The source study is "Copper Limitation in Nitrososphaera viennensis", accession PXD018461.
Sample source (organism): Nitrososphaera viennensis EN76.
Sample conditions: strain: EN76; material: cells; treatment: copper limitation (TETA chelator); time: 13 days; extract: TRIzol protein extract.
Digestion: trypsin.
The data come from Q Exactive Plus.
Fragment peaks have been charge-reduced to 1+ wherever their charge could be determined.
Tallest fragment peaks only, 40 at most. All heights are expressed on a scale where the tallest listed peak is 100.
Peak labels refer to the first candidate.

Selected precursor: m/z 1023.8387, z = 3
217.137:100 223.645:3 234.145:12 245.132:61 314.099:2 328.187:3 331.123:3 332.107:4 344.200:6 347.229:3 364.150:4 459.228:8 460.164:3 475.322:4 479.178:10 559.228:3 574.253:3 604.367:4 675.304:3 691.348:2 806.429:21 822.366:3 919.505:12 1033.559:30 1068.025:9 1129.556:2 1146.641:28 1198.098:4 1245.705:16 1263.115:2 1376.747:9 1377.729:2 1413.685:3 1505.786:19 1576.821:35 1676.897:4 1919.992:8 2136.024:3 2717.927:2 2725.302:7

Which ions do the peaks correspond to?
y2 +SK 234.145; y3 +I 347.229; y4 +K 475.322; y5 +E 604.367; y7 +SD 806.429; y8 +L 919.505; y9 +N 1033.559; y10 +L 1146.641; y11 +V 1245.705; y12 +M 1376.747; y13 +E 1505.786; y14 +A 1576.821; y17 +DEV 1919.992; y19^2 +SQ 1068.025; y21^2 +FL 1198.098; b2 +MI 245.132; b3 +V 344.200; b4 +D 459.228; b6 +SE 675.304; b7 +F 822.366; a2 217.137; internal DSE-H2O 314.099; internal IVD 328.187; internal SQD 331.123; internal DSE 332.107; internal SEF 364.150; internal SQDE 460.164; internal DSEF 479.178

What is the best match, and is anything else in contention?
MIVDSEFLSQDEVAEMVLNLSDEKISK
Chance of being right: 99%

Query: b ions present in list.
b2, b3, b4, b6 and b7.

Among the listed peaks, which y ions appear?
y2, y3, y4, y5, y7, y8, y9, y10, y11, y12, y13, y14, y17, y19 and y21.

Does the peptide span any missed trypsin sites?
Uncut after K24; total 1.

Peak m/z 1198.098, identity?
The ion y21^2 gives the peak at m/z 1198.098; it corresponds to the last 21 residues (FLSQDEVAEMVLNLSDEKISK), charge 2+.